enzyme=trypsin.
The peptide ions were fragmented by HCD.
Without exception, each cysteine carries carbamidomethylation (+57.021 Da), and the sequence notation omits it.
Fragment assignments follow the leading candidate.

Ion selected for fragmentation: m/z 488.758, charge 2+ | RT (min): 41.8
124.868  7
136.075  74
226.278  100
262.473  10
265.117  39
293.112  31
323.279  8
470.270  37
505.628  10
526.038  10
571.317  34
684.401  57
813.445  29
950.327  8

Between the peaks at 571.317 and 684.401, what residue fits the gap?
With a residue mass of 113.084, leucine or isoleucine (L/I) matches the gap of 113.084.

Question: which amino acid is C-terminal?
Arginine, symbol R.

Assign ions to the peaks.
y4 at 470.270 | y5 at 571.317 | y6 at 684.401 | y7 at 813.445 | b2 at 293.112 | a2 at 265.117 | immonium Y at 136.075

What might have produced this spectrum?
YEITPTPR
Assignment confidence: high
Competing matches: none close

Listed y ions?
y4, y5, y6 and y7.

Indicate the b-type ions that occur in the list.
b2.

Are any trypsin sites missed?
None were missed.